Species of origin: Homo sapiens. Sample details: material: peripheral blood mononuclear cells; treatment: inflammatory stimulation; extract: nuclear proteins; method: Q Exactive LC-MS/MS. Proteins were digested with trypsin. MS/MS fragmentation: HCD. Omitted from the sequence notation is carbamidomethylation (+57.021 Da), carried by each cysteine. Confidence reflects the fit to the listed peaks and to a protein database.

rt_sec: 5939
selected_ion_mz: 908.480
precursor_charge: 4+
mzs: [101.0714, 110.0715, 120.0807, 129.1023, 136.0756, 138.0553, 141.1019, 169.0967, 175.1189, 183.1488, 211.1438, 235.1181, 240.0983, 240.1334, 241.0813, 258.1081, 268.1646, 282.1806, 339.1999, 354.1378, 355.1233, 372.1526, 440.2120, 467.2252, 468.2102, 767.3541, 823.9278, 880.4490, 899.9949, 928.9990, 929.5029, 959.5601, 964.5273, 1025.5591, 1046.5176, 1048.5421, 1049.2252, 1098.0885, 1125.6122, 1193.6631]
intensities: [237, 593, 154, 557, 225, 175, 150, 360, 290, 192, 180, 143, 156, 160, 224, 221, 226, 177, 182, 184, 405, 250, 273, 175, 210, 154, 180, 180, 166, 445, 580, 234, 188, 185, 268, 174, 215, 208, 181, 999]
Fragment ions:
  175.1189 y1
  959.5601 y9
  1193.6631 y11
  823.9278 y16++
  928.9990 y18++
  964.5273 y19++
  1098.0885 y22++
  1025.5591 y30+++
  1049.2252 y31+++
  258.1081 b2
  372.1526 b3
  240.0983 b2-H2O
  241.0813 b2-NH3
  354.1378 b3-H2O
  355.1233 b3-NH3
  467.2252 b4-H2O
  468.2102 b4-NH3
  101.0714 a1
  141.1019 PA-CO internal
  169.0967 PA internal
  183.1488 LP-CO internal
  211.1438 LP internal
  235.1181 HP internal
  268.1646 PAV internal
  282.1806 LPA internal
  339.1999 QLP internal
  110.0715 immonium H
  929.5029 y18++ iso1
Putative peptide: QENIAGPCRPAQLPAVAPIAASSHPHSSVITSPLR isolated at M+1
Conf.: 0.90
Molecular formula: C157H257N49O48S
Calculated mass: 3628.8896 Da
Intensity explained: 74%
Bond coverage: 11 of 34
Protein match: B-cell lymphoma/leukemia 11B (BCL11B, Q9C0K0)
Location: 138-172